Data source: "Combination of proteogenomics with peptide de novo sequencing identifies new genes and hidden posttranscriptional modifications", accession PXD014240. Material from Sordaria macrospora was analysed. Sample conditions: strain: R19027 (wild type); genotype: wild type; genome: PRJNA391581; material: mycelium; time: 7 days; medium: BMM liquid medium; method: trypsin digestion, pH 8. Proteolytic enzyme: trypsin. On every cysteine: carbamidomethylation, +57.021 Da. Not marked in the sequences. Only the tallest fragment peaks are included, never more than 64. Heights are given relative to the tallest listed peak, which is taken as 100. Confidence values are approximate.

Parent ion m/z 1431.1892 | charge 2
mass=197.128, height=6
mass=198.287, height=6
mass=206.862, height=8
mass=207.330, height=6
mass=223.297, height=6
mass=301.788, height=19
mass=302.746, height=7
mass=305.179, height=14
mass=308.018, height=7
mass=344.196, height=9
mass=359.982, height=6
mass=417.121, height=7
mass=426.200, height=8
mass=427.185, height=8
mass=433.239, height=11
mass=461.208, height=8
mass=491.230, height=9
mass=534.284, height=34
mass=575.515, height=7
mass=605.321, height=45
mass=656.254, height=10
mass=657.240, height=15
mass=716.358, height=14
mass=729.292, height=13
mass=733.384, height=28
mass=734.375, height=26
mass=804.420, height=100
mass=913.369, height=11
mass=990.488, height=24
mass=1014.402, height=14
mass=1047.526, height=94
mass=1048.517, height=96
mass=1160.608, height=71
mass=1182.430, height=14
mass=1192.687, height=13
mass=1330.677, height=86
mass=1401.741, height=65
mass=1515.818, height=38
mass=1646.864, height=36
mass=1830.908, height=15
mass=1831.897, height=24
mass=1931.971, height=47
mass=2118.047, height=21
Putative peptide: QSIDDDAGQTGQMLAGLLGWAQATQASK (confidence 90%)
Modified residues: none
Chemical formula: C120H193N35O44S
Theoretical neutral mass: 2860.3661 Da
Mass error: -0.8 ppm
Matched intensity: 60%
Backbone bonds with an ion: 12 of 27
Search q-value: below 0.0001
Protein: Probable electron transfer flavoprotein subunit beta (SMACR_04787, A0A8S9A5B2)
Observed mass: 2860.364 Da
Order not fixed by the main ion series: Q1-Q9, G11-L14, A15-L17, A26-K28
Explained peaks:
mass=197.128, height=6 none
mass=198.287, height=6 none
mass=206.862, height=8 none
mass=207.330, height=6 none
mass=223.297, height=6 none
mass=301.788, height=19 none
mass=302.746, height=7 none
mass=305.179, height=14 y3
mass=308.018, height=7 none
mass=344.196, height=9 none
mass=359.982, height=6 none
mass=417.121, height=7 internal-DDDA
mass=426.200, height=8 b4-H2O
mass=427.185, height=8 b4-NH3
mass=433.239, height=11 y4
mass=461.208, height=8 none
mass=491.230, height=9 none
mass=534.284, height=34 y5
mass=575.515, height=7 none
mass=605.321, height=45 y6
mass=656.254, height=10 b6-H2O
mass=657.240, height=15 b6-NH3
mass=716.358, height=14 y7-NH3
mass=729.292, height=13 none
mass=733.384, height=28 y7
mass=734.375, height=26 none
mass=804.420, height=100 y8
mass=913.369, height=11 b9-NH3
mass=990.488, height=24 y9
mass=1014.402, height=14 b10-NH3
mass=1047.526, height=94 y10
mass=1048.517, height=96 none
mass=1160.608, height=71 y11
mass=1182.430, height=14 none
mass=1192.687, height=13 none
mass=1330.677, height=86 none
mass=1401.741, height=65 y14
mass=1515.818, height=38 none
mass=1646.864, height=36 none
mass=1830.908, height=15 y18
mass=1831.897, height=24 y18 isotope
mass=1931.971, height=47 y19
mass=2118.047, height=21 none